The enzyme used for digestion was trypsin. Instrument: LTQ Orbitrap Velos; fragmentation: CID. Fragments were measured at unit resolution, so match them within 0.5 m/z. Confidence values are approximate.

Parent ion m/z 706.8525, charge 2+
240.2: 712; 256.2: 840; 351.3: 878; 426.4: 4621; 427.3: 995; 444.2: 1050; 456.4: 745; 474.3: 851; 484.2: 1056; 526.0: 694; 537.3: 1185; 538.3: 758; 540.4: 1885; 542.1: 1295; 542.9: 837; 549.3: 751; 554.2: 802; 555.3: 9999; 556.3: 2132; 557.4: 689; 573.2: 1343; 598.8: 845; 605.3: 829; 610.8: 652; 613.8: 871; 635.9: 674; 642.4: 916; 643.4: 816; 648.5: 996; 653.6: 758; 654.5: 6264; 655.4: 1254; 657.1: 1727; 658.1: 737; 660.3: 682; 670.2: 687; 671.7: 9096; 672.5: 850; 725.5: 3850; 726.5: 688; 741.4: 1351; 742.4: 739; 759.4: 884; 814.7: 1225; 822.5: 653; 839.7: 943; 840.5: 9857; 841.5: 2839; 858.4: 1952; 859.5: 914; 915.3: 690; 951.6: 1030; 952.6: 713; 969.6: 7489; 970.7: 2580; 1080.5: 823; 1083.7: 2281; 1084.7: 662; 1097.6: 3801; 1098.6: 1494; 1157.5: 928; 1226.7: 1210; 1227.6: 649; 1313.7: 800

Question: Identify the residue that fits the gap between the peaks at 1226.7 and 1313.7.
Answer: The interval measures 87.0 and matches serine (S), residue mass 87.0.

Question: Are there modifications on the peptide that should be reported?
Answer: Yes. Modification list: a heavy SILAC label on K13.

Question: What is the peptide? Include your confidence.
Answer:
1. VSEQEDAVEGLTK(+8.01) | very strong, 99%

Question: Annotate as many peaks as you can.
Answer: 555.3 = y5 or b5-H2O, 840.5 = y8, 969.6 = y9, 654.5 = y6, 426.4 = y4, 725.5 = y7, 1097.6 = y10, 841.5 = y8 M+1, 970.7 = y9 M+1, 858.4 = b8, 1098.6 = y10 M+1, 741.4 = b7-H2O, 573.2 = b5, 655.4 = y6 M+1, 1226.7 = y11, 537.3 = y5-H2O, 444.2 = b4, 951.6 = y9-H2O, 648.5 = y12-H2O(2+), 1157.5 = b11, 859.5 = b8 M+1, 759.4 = b7, 351.3 = y3-H2O, 613.8 = y11(2+), 256.2 = y2, 1313.7 = y12, 549.3 = y10(2+), 726.5 = y7 M+1, 670.2 = b6-H2O, 660.3 = a6, 822.5 = y8-H2O, 1227.6 = y11 M+1

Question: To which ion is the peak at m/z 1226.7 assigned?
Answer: The peak at m/z 1226.7 belongs to y11, i.e. the last 11 residues (EQEDAVEGLTK), charge 1+.

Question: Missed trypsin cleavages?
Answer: Zero missed sites.